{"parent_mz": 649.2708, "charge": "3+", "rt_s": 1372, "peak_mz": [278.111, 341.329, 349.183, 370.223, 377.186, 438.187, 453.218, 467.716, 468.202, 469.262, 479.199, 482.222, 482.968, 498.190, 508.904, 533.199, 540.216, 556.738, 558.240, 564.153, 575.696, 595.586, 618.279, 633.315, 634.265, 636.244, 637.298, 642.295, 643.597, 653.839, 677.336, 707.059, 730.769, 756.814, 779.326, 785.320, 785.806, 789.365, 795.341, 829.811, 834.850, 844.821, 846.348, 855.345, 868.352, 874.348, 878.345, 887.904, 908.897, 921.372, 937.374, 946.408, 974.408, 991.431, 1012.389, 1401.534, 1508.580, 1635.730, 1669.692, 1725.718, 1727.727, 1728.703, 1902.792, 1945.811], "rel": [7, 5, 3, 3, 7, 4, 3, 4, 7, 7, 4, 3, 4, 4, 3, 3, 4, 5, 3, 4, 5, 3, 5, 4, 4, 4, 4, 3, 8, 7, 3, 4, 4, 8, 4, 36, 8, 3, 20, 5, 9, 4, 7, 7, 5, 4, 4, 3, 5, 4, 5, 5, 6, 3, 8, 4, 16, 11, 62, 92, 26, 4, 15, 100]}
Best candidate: [Carbamidomethyl]-YGVGRSPC[Carbamidomethyl]GC[Carbamidomethyl]C[Carbamidomethyl]SQC[Carbamidomethyl]LK (fairly confident)
Elemental formula: C76H124N26O26S4; Theoretical neutral mass: 1944.8063 Da; Matched intensity: 54%; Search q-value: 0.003; Observed mass: 1944.791 Da
What each peak is:
p	1945.811
y15	1725.718
y13++	785.320
y6	795.341
b13-H2O	1508.580
y14++	834.850
y8	1012.389
p-NH3+++	643.597
y12++	756.814
b2	278.111
b3	377.186
b9-NH3	974.408
y5-NH3	618.279
y7-H2O	937.374
b8++	467.716
y8-NH3++	498.190
b6	677.336
a3	349.183
b9	991.431

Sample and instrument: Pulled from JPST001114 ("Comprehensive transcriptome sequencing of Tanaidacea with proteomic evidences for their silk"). Sampled organism(s): Zeuxo ezoensis. The digesting enzyme was trypsin. Spectra from timsTOF Pro.